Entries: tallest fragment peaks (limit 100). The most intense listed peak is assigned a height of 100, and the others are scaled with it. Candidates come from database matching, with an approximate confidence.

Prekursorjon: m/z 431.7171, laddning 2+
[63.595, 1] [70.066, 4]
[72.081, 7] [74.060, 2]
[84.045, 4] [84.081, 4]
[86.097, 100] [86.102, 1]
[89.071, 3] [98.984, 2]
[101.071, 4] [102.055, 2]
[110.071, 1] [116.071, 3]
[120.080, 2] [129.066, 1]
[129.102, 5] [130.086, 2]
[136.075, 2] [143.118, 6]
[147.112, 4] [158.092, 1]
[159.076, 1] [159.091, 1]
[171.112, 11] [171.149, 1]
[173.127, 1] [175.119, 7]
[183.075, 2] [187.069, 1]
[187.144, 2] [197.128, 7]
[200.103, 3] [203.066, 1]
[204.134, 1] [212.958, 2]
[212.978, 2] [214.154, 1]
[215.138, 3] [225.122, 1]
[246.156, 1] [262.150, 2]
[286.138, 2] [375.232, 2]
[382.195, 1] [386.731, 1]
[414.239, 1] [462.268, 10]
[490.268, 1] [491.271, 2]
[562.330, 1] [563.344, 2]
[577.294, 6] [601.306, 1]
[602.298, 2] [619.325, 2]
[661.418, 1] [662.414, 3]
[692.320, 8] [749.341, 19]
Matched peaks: 175.119 [y1 +R] | 262.150 [y2 +S] | 375.232 [y3 +L] | 462.268 [y4 +S] | 577.294 [y5 +D] | 692.320 [y6 +D] | 749.341 [y7 +G] | 171.112 [b2 +LG] | 286.138 [b3 +D] | 158.092 [y1-NH3] | 143.118 [a2] | 203.066 [int DS] | 86.097 [imm L/I]
Candidate: LGDDSLSR - very high
PTMs: none | Chemical formula: C34H59N11O15 | Matched intensity: 62% | Bonds covered: 7 of 7 | Source protein: Eukaryotic translation initiation factor 3 subunit A (EIF3A, A0AAA9S6A7) | Protein positions: 878-885 | Taxon: Bos taurus | Order not fixed by the main ion series: none

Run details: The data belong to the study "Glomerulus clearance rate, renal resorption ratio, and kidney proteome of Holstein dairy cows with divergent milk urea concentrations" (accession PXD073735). This sample is of Bos taurus origin. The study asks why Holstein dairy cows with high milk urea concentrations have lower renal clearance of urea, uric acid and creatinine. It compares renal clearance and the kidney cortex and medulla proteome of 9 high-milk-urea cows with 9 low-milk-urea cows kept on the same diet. The sample: strain: German Holstein; material: kidney cortex and medulla; medium: total mixed ration, 15% crude protein. Digestion enzyme: trypsin. Which instrument? Q Exactive HF.